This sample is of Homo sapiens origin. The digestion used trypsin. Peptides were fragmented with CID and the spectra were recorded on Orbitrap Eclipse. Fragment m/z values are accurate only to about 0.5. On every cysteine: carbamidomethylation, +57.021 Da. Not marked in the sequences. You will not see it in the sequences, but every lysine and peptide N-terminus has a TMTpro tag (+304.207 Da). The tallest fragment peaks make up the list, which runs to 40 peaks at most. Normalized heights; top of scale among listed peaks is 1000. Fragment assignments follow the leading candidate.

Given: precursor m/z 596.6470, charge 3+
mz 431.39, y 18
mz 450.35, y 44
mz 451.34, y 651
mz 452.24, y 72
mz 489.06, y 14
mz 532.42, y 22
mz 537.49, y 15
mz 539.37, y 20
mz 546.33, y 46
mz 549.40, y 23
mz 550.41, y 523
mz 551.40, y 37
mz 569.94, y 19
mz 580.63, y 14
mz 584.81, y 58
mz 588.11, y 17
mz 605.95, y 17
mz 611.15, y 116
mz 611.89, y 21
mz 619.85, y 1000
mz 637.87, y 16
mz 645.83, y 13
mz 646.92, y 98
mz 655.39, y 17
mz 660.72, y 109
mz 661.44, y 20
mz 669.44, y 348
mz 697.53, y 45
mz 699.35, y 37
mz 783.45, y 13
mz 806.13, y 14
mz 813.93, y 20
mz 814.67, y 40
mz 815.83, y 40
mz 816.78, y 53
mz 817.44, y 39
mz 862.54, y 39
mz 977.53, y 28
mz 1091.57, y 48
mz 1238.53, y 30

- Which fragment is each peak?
  y1 +K 451.34
y2 +V 550.41
y3 +F 697.53
b2 +FS 539.37
b3 +C 699.35
b4 +Y 862.54
b5 +D 977.53
b6 +N 1091.57
b6 2+ 546.33
b7 +F 1238.53
b7 2+ 619.85
y2-H2O 532.42
b7-H2O 2+ 611.15
b8-H2O 2+ or y8-NH3 2+ 660.72
y2 iso1 551.40

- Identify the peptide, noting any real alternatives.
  {"FSCYDNFVK": "very strong, 99%"}